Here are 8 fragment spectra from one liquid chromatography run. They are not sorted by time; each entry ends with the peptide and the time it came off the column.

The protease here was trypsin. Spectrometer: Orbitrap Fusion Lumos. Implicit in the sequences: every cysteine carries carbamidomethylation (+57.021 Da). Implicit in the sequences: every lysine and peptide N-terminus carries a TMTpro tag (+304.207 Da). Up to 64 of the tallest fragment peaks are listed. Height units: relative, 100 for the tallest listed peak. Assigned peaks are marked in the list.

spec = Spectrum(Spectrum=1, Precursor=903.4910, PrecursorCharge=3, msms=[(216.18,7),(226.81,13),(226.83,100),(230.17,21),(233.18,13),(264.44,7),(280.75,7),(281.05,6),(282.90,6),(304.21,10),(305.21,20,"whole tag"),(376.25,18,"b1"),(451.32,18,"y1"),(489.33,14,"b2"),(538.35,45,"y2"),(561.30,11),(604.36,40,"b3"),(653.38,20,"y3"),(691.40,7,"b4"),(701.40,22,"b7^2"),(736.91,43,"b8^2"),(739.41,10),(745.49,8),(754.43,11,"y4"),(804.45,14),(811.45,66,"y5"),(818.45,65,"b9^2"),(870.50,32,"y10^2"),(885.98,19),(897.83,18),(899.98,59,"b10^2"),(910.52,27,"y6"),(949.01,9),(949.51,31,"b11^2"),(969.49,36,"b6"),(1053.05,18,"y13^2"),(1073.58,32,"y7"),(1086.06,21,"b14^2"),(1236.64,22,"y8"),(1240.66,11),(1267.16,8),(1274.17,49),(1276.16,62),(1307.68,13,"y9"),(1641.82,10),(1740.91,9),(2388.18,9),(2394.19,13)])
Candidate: ALDSYDKAYYVGTDSK 99%
RT: 64.9 min

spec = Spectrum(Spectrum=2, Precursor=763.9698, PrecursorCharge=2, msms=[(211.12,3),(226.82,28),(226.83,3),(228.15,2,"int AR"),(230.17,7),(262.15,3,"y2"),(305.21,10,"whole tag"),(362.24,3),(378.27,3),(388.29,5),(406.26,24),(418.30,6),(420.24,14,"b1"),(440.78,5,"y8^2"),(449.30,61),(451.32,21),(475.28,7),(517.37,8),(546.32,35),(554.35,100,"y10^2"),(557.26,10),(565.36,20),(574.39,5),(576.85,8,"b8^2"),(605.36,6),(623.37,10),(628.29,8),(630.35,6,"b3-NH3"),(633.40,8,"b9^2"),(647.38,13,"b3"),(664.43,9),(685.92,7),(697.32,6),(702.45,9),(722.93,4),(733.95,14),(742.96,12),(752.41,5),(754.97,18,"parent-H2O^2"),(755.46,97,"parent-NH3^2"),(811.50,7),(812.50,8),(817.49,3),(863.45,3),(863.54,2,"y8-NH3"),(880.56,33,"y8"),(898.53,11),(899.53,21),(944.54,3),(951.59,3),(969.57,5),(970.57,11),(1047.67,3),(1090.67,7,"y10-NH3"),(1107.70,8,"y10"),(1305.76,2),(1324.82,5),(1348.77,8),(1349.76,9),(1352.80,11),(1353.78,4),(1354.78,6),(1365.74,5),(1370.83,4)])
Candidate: DARPPLVVISR 95%
Further peaks fit a co-eluting peptide: LVGQNQTYTVQEGDK [z=3] - 451.32 (y1) | 517.37 (b2) | 574.39 (b3) | 623.37 (y3) | 702.45 (b4) | 752.41 (y4) | 944.54 (b6)
RT: 56.5 min

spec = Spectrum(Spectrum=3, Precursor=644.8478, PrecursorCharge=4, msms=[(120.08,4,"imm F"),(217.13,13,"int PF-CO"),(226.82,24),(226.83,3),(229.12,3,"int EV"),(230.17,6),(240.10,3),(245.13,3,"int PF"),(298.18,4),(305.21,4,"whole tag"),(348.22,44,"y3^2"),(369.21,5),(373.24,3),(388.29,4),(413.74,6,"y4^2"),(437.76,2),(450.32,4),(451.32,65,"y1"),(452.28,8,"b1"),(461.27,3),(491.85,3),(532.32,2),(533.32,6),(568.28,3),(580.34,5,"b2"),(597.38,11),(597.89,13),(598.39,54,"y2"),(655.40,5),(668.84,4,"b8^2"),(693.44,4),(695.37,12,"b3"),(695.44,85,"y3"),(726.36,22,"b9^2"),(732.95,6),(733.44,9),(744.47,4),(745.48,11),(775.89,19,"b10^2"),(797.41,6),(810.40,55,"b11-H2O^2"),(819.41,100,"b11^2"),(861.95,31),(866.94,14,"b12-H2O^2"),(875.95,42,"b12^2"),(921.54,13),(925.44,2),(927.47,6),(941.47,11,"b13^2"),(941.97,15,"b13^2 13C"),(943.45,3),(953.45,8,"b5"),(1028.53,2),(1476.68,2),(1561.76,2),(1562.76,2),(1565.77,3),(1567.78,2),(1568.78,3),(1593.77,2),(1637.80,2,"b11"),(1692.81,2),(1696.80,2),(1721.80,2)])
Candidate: FQDEEVQRDVSIMPFK 99%
RT: 79.0 min

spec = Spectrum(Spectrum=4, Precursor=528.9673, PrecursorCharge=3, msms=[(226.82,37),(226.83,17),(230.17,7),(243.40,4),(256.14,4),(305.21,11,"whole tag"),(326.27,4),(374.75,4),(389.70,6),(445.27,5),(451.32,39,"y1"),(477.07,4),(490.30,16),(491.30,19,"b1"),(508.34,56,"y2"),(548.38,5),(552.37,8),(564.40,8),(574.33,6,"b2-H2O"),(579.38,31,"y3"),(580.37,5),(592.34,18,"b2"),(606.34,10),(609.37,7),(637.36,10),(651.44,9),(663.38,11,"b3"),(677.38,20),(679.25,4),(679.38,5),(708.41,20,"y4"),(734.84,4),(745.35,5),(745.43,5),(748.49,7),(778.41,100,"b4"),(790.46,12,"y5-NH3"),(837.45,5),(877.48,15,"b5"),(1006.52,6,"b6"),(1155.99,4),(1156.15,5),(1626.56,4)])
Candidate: WTADVEAGK 99%
Further peaks fit a co-eluting peptide: QGFAEPSLK [z=3] - 490.30 (b2) | 564.40 (y2) | 637.36 (b3) | 651.44 (y3) | 748.49 (y4) | 837.45 (b5)
RT: 60.9 min

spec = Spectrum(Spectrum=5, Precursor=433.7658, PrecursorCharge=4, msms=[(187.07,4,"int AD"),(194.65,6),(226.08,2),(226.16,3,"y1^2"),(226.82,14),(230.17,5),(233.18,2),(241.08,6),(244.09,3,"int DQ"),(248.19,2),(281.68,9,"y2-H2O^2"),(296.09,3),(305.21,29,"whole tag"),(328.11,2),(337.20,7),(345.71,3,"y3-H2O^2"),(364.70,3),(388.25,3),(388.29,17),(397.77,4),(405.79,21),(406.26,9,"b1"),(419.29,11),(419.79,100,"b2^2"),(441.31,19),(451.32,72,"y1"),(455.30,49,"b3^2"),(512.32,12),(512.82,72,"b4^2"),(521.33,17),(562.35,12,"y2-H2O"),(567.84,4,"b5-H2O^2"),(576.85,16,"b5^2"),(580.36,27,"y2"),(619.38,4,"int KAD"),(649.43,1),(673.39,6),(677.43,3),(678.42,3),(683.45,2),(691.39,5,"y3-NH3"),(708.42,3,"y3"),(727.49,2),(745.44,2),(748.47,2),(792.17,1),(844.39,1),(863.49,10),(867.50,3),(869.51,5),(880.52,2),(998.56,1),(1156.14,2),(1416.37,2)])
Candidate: TKADQEK 99%
RT: 34.7 min

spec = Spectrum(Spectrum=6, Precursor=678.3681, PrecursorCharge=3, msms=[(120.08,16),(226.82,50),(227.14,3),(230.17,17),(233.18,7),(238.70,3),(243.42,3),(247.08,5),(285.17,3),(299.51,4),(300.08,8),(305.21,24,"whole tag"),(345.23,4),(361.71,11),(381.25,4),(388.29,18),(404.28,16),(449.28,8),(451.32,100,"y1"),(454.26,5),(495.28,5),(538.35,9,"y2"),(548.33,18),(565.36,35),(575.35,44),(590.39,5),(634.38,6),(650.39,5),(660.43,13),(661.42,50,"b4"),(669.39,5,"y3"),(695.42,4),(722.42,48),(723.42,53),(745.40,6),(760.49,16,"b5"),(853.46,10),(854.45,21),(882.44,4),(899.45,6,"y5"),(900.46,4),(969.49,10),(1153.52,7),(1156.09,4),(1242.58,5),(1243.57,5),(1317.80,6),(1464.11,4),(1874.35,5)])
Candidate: TAALVM[Oxidation]NIDDMSK 99%
RT: 73.8 min

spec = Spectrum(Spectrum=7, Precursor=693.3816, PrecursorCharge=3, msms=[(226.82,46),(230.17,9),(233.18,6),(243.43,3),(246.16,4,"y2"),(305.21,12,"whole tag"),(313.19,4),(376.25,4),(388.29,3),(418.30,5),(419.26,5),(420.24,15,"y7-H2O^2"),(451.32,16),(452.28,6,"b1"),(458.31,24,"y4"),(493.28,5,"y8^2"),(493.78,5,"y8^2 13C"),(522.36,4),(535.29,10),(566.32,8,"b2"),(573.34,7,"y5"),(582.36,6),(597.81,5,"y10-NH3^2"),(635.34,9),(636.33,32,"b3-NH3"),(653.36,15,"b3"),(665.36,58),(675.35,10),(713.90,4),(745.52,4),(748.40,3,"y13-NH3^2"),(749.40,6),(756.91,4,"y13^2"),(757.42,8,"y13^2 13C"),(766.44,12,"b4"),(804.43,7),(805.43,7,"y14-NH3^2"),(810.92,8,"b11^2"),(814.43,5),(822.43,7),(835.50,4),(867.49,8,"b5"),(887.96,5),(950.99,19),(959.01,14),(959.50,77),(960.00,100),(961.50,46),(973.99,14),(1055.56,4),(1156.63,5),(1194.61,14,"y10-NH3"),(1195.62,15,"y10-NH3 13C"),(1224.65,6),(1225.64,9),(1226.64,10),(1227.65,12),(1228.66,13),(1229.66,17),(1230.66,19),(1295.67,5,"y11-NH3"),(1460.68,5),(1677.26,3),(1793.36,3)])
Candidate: FNSLTPEQQRDVIAR 99%
RT: 56.8 min

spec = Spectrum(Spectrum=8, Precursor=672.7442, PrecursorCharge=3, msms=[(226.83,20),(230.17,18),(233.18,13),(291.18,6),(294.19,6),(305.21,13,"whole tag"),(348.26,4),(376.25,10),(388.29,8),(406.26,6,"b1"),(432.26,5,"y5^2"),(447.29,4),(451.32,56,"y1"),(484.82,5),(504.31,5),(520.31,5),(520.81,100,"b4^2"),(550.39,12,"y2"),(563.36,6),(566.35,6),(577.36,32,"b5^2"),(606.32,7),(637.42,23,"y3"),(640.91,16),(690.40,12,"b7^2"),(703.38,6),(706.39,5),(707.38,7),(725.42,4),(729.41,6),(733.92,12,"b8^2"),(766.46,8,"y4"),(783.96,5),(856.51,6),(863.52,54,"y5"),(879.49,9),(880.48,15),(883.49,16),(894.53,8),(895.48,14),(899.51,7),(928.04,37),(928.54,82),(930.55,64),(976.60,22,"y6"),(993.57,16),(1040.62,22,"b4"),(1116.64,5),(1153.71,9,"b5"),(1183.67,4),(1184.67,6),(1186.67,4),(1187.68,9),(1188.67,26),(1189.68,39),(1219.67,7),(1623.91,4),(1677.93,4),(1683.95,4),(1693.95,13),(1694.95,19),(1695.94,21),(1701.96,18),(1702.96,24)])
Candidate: TKSDLPESVK 99%
Further peaks fit a co-eluting peptide: AAGLYDK [z=2] - 447.29 (b2) | 504.31 (b3) | 566.35 (y2) | 729.41 (y3) | 895.48 (b6) | 899.51 (y5)
RT: 52.3 min